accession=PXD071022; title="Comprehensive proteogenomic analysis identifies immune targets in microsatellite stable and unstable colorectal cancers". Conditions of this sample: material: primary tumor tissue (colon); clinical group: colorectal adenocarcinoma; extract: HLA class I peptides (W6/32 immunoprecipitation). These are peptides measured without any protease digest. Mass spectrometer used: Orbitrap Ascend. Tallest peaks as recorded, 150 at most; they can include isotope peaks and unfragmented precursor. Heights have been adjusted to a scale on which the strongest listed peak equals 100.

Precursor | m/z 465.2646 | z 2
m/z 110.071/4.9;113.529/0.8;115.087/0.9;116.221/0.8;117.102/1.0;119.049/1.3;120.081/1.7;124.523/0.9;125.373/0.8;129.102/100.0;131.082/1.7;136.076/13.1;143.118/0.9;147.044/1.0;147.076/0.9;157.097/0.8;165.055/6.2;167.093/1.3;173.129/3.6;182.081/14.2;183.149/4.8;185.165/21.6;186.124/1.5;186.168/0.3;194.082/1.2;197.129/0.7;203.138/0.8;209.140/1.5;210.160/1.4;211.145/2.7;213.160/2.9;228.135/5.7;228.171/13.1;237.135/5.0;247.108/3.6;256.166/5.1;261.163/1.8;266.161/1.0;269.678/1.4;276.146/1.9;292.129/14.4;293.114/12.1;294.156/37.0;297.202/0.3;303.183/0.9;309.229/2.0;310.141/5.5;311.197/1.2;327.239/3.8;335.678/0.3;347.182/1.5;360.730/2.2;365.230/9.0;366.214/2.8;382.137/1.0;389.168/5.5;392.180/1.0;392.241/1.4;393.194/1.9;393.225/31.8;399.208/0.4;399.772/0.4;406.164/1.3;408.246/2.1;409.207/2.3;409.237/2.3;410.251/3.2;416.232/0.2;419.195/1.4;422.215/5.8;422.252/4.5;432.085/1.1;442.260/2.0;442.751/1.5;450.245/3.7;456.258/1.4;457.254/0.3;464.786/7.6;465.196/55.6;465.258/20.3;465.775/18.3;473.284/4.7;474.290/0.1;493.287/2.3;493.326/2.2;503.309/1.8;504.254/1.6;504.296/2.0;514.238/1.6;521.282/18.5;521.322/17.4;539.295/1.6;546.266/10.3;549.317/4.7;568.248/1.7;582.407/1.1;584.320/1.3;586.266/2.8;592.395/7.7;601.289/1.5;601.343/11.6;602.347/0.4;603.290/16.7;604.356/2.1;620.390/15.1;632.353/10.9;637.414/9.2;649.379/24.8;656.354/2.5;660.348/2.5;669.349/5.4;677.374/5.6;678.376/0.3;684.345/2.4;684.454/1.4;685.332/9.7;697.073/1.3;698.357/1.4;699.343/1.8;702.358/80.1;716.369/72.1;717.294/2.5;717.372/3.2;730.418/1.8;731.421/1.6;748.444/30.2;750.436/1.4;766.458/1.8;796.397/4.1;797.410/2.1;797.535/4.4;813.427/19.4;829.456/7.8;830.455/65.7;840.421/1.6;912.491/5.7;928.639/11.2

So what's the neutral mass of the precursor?
928.515 Da, found by subtracting 1.00728 from the m/z and multiplying the difference by 2.

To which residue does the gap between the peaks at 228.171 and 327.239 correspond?
A gap of 99.068 fits valine (V), residue mass 99.068.

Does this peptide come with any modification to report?
No, there is none to report.

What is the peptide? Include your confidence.
#1 VKVGHVQY: 0.99

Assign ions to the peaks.
110.07 immonium H | 136.08 immonium Y | 182.08 y1 | 210.16 b2-18 | 211.15 b2-17 | 228.17 b2 | 261.16 b5^2 | 292.13 y2-18 | 293.11 y2-17 | 294.16 int. VGH | 309.23 b3-18 | 310.14 y2 | 327.24 b3 | 366.21 b7-17^2 | 392.18 y3-17 | 393.23 int. VGHV | 409.21 y3 | 422.22 int. GHVQ | 422.25 int. KVGH | 456.26 precursor-18^2 | 493.33 a5 | 503.31 b5-18 | 504.30 b5-17 | 521.32 b5 | 546.27 y4 | 586.27 y5-17 | 592.40 a6 | 603.29 y5 | 620.39 b6 | 685.33 y6-17 | 702.36 y6 | 748.44 b7 | 813.43 y7-17 | 830.46 y7

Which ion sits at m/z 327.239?
The ion b3 gives the peak at m/z 327.239; it corresponds to the first 3 residues (VKV), charge 1+.